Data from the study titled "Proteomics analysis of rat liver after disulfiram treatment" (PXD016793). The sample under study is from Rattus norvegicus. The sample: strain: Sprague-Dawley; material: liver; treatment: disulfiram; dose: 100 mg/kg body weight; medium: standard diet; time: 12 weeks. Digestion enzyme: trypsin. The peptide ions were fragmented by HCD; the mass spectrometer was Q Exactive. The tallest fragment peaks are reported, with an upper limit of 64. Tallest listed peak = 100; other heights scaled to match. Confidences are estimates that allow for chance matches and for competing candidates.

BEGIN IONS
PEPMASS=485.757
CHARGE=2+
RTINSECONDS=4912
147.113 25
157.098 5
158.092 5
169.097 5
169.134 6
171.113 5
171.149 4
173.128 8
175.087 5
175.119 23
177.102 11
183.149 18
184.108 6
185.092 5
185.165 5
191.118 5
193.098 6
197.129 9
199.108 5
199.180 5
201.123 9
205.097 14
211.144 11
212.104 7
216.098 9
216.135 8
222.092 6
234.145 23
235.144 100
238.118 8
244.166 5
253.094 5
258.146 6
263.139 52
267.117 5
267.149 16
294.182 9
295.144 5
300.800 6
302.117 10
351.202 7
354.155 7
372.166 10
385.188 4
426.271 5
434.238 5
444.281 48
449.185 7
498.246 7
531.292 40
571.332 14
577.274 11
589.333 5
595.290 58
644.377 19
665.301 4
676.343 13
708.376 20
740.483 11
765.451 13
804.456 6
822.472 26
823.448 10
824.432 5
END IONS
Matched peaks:
ion	m/z
a2	235.144
y5	595.290
b2	263.139
y5-CH4SO	531.292
y1	147.113
y6	708.376
y6-CH4SO	644.377
PGM(ox) internal	302.117
y2	294.182
PGM(ox)F internal	449.185
y4-CH4SO	434.238
Suggested sequence: YVIPGM(ox)FK, probability 99%
PTMs: oxidation on M6 | Formula: C47H71N9O11S | Share of listed intensity explained: 41% | Bonds covered: 4 of 7 | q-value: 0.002 | Order not fixed by the main ion series: Y1-V2, P4-M6